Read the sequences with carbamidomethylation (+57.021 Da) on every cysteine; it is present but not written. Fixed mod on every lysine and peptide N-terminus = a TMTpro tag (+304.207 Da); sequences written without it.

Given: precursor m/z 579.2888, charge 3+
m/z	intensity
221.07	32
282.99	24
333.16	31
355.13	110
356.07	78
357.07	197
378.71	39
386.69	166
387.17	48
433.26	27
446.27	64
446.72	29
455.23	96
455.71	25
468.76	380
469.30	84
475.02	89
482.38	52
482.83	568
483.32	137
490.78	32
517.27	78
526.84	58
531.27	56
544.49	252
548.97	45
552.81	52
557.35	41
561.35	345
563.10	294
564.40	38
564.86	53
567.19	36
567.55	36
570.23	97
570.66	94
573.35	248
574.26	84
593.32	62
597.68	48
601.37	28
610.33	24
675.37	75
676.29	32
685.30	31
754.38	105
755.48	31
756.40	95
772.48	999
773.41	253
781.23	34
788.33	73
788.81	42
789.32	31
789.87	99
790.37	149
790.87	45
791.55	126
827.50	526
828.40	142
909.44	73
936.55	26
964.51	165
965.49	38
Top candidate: QCYAHPTGPGSTR - 0.99
PTMs: only the fixed ones
Elemental formula: C67[13C]7H115N21[15N]2O23S
Share of listed intensity explained: 46%
Fragment ions:
386.69 → y8(2+)
433.26 → b1
455.23 → y9(2+)
482.83 → b5(2+)
490.78 → y10(2+)
517.27 → y5
531.27 → b6(2+)
593.32 → b2
610.33 → b8(2+)
675.37 → y7
676.29 → y7 iso1
756.40 → b3
772.48 → y8
773.41 → y8 iso1
827.50 → b4
828.40 → b4 iso1
909.44 → y9
964.51 → b5
965.49 → b5 iso1

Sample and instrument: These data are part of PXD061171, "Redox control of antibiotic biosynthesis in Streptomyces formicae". In terms of species, the sample is from Streptomyces formicae. The sample: material: whole-cell biomass; medium: SFM agar; time: 5 days growth. The proteins had been digested by trypsin. How were the spectra acquired? On Orbitrap Eclipse, using CID. MS2 resolution: low (0.5 m/z tolerance).